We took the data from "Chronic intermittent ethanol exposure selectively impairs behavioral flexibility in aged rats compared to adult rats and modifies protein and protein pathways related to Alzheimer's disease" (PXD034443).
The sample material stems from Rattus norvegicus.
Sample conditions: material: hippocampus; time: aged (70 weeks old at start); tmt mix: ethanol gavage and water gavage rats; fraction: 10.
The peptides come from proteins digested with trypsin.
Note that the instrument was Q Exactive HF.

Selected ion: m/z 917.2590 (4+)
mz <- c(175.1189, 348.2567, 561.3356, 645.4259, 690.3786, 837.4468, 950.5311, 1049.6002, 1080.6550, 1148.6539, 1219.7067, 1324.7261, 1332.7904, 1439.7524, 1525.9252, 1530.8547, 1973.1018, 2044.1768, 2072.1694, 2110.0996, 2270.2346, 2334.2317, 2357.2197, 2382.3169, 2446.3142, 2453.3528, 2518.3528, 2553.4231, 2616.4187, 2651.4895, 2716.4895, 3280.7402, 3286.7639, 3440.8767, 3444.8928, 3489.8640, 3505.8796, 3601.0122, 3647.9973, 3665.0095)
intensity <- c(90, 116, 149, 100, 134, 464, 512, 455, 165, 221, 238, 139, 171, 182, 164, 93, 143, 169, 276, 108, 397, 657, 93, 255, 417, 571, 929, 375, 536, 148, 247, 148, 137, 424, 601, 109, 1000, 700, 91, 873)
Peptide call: [+304.2071]-VK[+304.2071]EDEDDK[+304.2071]TVM[+15.9949]DLAVVLFETATLR (0.99)
Molecular formula: C143[13C]21H272N32[15N]6O52S | Monoisotopic mass: 3665.0055 Da | Intensity explained: 47% | Bonds covered: 14 of 23 | Organism: Rattus norvegicus | Measured neutral mass: 3665.007 Da
Peaks accounted for:
m/z 2518.35: b14
m/z 2334.23: b12
m/z 950.53: y8
m/z 837.45: y7
m/z 1049.60: y9
m/z 2270.23: b12-64
m/z 2553.42: b15-64
m/z 2072.17: b10
m/z 2716.49: b16
m/z 1219.71: y11
m/z 1439.75: b7
m/z 1332.79: y12
m/z 2044.18: a10
m/z 1080.66: b4
m/z 561.34: y5
m/z 1973.10: b9
m/z 1324.73: b6
m/z 690.38: y6
m/z 1530.85: y14-64
m/z 175.12: y1